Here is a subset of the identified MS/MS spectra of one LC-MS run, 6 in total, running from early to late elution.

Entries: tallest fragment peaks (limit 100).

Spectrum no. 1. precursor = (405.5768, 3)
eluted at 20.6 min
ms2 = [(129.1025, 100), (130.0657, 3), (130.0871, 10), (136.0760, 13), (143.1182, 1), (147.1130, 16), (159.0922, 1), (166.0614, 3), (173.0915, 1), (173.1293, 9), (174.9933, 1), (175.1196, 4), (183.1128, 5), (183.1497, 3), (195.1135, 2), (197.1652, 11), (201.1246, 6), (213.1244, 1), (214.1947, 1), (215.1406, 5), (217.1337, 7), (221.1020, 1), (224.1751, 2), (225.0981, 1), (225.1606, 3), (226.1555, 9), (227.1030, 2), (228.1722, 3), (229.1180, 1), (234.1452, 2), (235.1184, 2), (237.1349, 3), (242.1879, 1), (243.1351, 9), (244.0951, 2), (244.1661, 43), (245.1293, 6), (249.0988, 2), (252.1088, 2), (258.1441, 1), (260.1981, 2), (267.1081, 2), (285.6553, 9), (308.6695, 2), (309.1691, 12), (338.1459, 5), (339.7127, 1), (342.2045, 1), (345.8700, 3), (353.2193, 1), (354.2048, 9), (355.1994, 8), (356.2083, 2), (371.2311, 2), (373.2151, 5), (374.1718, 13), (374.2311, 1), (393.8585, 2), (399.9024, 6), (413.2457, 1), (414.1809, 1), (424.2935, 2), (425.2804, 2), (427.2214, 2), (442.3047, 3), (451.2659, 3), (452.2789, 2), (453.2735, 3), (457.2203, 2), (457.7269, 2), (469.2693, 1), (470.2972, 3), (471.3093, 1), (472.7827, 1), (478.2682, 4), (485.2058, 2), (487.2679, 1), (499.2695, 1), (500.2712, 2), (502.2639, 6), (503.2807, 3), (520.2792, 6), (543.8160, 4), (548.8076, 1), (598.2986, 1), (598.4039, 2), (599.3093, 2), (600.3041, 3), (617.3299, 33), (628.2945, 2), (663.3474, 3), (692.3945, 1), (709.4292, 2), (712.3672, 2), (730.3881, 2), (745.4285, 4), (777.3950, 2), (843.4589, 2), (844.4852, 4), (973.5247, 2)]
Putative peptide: KIEVKPFEPK
P(correct): 99%
Molecular formula: C58H95N13O15
Matched intensity: 64%
Bond coverage: 9 of 9
Fragment ions:
129.1025	y1-H2O
244.1661	y2
617.3299	y5
147.1130	y1
374.1718	PFE internal
309.1691	y5(2+)
130.0871	y1-NH3
354.2048	b3-NH3
226.1555	y2-H2O
355.1994	y3-H2O
399.9024	prec-NH3(3+)
520.2792	y4
502.2639	y4-H2O
373.2151	y3
844.4852	y7
543.8160	y9(2+)
745.4285	y6
478.2682	y8-H2O(2+)
470.2972	b4
225.1606	b2-NH3
442.3047	a4
600.3041	y5-NH3
453.2735	b4-NH3
371.2311	b3
599.3093	y5-H2O
452.2789	b4-H2O
973.5247	y8
224.1751	b2-H2O
598.4039	b5
342.2045	IEV internal
487.2679	y8(2+)
413.2457	b7-NH3(2+)
353.2193	b3-H2O
339.7127	b6-NH3(2+)
214.1947	a2
242.1879	b2

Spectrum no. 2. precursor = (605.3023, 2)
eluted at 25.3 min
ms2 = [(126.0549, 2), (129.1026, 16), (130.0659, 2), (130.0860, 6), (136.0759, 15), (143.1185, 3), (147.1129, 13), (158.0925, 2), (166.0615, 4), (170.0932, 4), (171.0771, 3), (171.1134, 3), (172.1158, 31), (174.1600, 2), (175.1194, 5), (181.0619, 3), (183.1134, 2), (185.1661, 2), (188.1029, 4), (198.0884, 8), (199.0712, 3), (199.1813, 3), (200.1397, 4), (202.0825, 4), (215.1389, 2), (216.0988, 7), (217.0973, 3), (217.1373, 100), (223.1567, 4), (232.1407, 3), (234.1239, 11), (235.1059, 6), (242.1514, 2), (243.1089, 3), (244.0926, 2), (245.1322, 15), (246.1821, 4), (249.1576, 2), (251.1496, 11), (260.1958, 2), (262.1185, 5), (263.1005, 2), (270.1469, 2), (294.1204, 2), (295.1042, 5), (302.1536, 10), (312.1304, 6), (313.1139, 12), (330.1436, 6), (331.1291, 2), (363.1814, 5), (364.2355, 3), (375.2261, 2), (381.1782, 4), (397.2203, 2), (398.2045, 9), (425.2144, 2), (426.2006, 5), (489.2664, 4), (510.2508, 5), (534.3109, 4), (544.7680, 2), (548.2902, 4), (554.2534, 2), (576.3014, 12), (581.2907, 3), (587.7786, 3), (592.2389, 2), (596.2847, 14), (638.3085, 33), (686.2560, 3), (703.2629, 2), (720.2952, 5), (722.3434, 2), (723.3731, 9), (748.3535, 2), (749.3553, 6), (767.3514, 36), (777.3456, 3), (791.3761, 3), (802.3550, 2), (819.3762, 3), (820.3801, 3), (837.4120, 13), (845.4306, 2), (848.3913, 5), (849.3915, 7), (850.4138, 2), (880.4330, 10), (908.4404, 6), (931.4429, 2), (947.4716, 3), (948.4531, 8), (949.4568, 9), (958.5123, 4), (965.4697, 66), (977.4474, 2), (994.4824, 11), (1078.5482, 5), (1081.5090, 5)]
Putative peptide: MIGANFSNEVK
P(correct): 99%
Molecular formula: C52H84N14O17S
Matched intensity: 49%
Bond coverage: 10 of 10
Fragment ions:
217.1373	a2
965.4697	y9
129.1026	y1-H2O
245.1322	b2
837.4120	y7
147.1129	y1
576.3014	y5
234.1239	NF-CO internal
302.1536	b3
949.4568	y9-NH3+i
723.3731	y6
948.4531	y9-NH3
216.0988	NE-CO internal
235.1059	FS internal
908.4404	y8
130.0860	y1-NH3
262.1185	NF internal
1078.5482	y10
489.2664	y4
246.1821	y2
202.0825	SN internal
171.1134	IG internal
143.1185	IG-CO internal
820.3801	y7-NH3
947.4716	y9-H2O
243.1089	GAN internal
217.0973	FS-H2O internal
244.0926	NE internal
242.1514	IGA internal
375.2261	y3

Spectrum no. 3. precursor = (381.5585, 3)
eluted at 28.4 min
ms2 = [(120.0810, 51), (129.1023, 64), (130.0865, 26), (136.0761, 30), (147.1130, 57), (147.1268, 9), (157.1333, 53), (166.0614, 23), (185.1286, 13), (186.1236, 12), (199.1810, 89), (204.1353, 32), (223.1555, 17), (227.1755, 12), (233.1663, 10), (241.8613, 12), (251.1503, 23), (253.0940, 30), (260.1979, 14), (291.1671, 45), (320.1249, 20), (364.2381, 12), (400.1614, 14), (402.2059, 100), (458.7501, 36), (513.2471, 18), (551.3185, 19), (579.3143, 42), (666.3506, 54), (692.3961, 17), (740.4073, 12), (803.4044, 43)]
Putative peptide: IIIHDFISGK
P(correct): 99%
Molecular formula: C54H87N13O14
Matched intensity: 74%
Bond coverage: 7 of 9
Fragment ions:
402.2059	y7(2+)
199.1810	a2
129.1023	y1-H2O
147.1130	y1
666.3506	y6
120.0810	immonium F
291.1671	y3
803.4044	y7
458.7501	y8(2+)
204.1353	y2
253.0940	HD internal
130.0865	y1-NH3
251.1503	IH internal
551.3185	y5
513.2471	IHDF internal
223.1555	IH-CO internal
400.1614	HDF internal
186.1236	y2-H2O
227.1755	b2

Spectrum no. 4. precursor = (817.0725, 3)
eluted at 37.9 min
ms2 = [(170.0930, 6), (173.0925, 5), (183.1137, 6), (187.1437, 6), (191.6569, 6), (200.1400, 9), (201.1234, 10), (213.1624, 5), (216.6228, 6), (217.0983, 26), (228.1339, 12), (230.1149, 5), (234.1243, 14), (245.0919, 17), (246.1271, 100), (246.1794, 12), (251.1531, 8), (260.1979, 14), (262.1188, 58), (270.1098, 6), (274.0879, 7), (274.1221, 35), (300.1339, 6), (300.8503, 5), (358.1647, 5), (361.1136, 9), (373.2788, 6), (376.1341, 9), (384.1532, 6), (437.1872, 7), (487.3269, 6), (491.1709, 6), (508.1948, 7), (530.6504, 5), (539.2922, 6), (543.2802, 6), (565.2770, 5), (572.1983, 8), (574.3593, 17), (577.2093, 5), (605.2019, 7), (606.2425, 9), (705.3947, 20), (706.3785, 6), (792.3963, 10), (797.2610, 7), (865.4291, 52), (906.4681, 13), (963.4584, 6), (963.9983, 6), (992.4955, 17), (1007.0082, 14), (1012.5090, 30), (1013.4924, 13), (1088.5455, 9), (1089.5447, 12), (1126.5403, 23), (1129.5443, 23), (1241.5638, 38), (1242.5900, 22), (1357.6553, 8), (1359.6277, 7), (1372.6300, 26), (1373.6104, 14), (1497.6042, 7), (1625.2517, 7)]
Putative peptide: C[Carbamidomethyl]LYSDLNLLDIHSLSTDENVK
P(correct): 90%
Molecular formula: C105H169N27O38S
Matched intensity: 25%
Bond coverage: 6 of 20
Fragment ions:
246.1271	a2
274.1221	b2
1129.5443	y10
992.4955	y9
1007.0082	y18(2+)
246.1794	y2
1088.5455	y19(2+)
1357.6553	y12
437.1872	b3
565.2770	y10(2+)
Probable second peptide in the scan: FNMDNFC[Carbamidomethyl]MSNLIK, 2+, precursor 817.37. Ions: y2 260.1979, b2 262.1188, y3 373.2788, y4 487.3269, y5 574.3593, y6 705.3947, y7 865.4291, y9 1126.5403, y10 1241.5638

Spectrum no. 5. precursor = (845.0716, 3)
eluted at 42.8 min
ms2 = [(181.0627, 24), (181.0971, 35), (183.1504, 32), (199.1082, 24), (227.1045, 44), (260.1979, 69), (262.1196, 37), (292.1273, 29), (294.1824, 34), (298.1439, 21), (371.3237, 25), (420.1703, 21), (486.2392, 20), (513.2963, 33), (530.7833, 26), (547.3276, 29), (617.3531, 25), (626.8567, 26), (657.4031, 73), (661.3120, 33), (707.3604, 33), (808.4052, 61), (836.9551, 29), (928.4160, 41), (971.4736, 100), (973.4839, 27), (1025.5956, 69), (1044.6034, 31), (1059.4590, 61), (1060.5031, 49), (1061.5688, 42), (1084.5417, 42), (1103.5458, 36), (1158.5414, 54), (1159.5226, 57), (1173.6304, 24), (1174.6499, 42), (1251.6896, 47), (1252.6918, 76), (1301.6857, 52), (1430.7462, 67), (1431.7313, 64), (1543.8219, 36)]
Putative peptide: YNVHGIEDMVYQLYTC[Carbamidomethyl]GPVFK
P(correct): 90%
Molecular formula: C116H169N27O33S2
Matched intensity: 26%
Bond coverage: 9 of 20
Fragment ions:
971.4736	y8
808.4052	y7
1059.4590	b9
1158.5414	b10
1084.5417	y9
928.4160	b8
294.1824	y2
707.3604	y6
547.3276	y5
486.2392	y8(2+)

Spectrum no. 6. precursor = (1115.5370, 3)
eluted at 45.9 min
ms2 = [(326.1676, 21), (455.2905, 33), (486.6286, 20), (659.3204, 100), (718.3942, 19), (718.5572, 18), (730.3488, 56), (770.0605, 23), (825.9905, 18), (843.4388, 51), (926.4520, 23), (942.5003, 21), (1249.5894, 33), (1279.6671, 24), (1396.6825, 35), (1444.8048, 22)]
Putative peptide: ILLDPLDEEIQTYC[Carbamidomethyl]SSAFC[Carbamidomethyl]FVIAPDYHK
P(correct): 90%
Molecular formula: C152H226N34O47S2
Matched intensity: 68%
Bond coverage: 8 of 27
Fragment ions:
659.3204	y5
730.3488	y6
843.4388	y7
1396.6825	y11
455.2905	b4
1249.5894	y10
1279.6671	b11
942.5003	y8

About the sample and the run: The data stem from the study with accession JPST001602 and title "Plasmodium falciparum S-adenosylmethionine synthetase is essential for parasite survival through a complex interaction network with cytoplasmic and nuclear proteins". Recorded for this sample: organism: Plasmodium falciparum; strain: NF54; extract: streptavidin pull-down of biotinylated proteins; method: nanoLC-MS/MS Orbitrap Exploris 480 DDA positive mode. Proteins were proteolysed with trypsin. Note that fragmentation was by HCD.